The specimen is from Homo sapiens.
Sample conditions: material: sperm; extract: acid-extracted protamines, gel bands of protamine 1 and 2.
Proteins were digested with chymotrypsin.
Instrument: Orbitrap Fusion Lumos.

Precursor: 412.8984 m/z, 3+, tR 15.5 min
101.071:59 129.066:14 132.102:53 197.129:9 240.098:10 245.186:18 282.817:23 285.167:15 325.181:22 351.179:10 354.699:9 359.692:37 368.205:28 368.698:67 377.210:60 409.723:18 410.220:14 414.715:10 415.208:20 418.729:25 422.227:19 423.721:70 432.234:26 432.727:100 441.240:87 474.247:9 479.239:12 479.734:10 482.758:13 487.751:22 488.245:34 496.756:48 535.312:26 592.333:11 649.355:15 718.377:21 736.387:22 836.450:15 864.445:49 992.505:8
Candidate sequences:
1. QRHLGGSQQLL: 99%
Explained intensity: 64%
Bonds covered: 9 of 10
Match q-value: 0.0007
Neutral mass: 1235.673 Da
Cleavage: one end was not made by the enzyme
Stretches of unproven order: Q1-R2
Peak identities:
| m/z | ion |
|---|---|
| 132.102 | y1 |
| 245.186 | y2 |
| 285.167 | b2 |
| 422.227 | b3 |
| 535.312 | b4 |
| 592.333 | b5 |
| 649.355 | b6 |
| 325.181 | b6²⁺ |
| 736.387 | b7 |
| 368.698 | b7²⁺ |
| 864.445 | b8 |
| 432.727 | b8²⁺ |
| 992.505 | b9 |
| 496.756 | b9²⁺ |
| 718.377 | b7-H2O |
| 359.692 | b7-H2O²⁺ |
| 423.721 | b8-H2O²⁺ |
| 487.751 | b9-H2O²⁺ |
| 488.245 | b9-NH3²⁺ |
| 101.071 | a1 |
| 836.450 | a8 |